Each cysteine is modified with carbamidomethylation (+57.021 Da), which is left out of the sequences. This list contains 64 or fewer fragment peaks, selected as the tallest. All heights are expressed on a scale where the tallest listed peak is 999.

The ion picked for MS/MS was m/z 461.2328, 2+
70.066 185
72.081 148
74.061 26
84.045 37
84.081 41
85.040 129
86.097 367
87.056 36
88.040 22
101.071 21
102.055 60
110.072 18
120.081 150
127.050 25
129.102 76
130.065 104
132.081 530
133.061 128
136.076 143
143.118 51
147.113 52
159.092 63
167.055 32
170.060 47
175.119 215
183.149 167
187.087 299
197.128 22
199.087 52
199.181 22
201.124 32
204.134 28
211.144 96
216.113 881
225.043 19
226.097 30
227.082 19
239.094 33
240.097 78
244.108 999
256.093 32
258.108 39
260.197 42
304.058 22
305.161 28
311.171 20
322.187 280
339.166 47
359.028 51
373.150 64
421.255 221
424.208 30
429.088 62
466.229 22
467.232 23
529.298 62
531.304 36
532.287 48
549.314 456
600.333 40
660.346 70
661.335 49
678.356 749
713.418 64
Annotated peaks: 175.119 (y1 +R); 322.187 (y2 +F); 421.255 (y3 +V); 549.314 (y4 +Q); 678.356 (y5 +E); 244.108 (b2 +GW); 373.150 (b3 +E); 305.161 (y2-NH3); 531.304 (y4-H2O); 532.287 (y4-NH3); 660.346 (y5-H2O); 661.335 (y5-NH3); 424.208 (y6-NH3(2+)); 226.097 (b2-H2O); 216.113 (a2); 240.097 (internal EQ-H2O); 258.108 (internal EQ); 72.081 (imm(V)); 84.045 (imm(E-H2O)); 101.071 (imm(Q)); 102.055 (imm(E)); 120.081 (imm(F)); 159.092 (imm(W))
Potential peptides:
* GWEQVFR - almost certain, 99%
Modified residues: none
Chemical formula: C43H60N12O11
Calculated monoisotopic mass: 920.4505 Da
Precursor mass error: +0.6 ppm
Explained intensity: 59%
Backbone bonds with an ion: 5 of 6
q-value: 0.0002

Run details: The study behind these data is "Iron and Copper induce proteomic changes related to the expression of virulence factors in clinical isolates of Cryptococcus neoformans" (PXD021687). The material is from Cryptococcus neoformans VNI. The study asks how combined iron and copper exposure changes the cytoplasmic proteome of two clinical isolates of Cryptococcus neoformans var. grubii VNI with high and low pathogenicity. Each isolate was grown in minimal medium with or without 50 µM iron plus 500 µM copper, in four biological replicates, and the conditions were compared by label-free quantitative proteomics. Sample details: strain: clinical isolate 2807 (VNI); material: cytoplasmic protein extract of yeast cells; medium: minimal medium. Proteolysis was carried out with trypsin. The instrument used was Q Exactive HF.